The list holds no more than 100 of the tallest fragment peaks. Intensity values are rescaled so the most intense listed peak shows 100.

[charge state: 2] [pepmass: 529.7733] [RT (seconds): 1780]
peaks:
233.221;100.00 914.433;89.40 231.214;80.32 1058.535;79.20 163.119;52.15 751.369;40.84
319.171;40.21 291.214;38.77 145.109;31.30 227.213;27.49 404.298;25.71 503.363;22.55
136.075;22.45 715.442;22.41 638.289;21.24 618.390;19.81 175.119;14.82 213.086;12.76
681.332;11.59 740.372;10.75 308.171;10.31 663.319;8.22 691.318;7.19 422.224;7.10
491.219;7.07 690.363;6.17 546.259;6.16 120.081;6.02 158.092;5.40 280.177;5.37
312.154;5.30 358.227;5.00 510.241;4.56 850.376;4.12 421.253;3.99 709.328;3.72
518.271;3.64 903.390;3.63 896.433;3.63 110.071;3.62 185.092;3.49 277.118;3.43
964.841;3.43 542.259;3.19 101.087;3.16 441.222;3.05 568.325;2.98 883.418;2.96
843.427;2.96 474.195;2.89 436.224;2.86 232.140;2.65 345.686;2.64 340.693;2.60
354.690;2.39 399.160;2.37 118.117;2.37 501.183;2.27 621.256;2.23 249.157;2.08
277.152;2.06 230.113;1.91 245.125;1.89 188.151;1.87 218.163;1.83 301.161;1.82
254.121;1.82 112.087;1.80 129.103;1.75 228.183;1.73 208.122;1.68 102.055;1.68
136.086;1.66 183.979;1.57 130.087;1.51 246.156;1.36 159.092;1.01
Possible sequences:
1) [+144.1021]-YLFGDGSR	99%
PTMs: an iTRAQ 4-plex tag on the N-terminus | Theoretical neutral mass: 1057.5314 Da | Matched intensity: 33% | Cleavages seen: 5 of 7 | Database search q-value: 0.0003 | Neutral mass: 1057.532 Da | Order not fixed by the main ion series: G4-D5, G6-S7
Peak assignments: imm R-NH3 (112.087); imm F (120.081); imm Y (136.075); cleaved tag (145.109); y1-NH3 (158.092); y1 (175.119); y2-NH3 (245.125); a1 (280.177); y3-H2O (301.161); b1 (308.171); y3 (319.171); b2 (421.253); y5-NH3 (474.195); y5 (491.219); b3 (568.325); y6-NH3 (621.256); y6 (638.289); b5 (740.372); y7 (751.369); precursor (1058.535)

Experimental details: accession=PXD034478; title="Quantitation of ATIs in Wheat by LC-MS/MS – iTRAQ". The study's record names Triticum aestivum and Triticum turgidum subsp. durum. Protein cleavage by trypsin. MS/MS acquired on Q Exactive HF.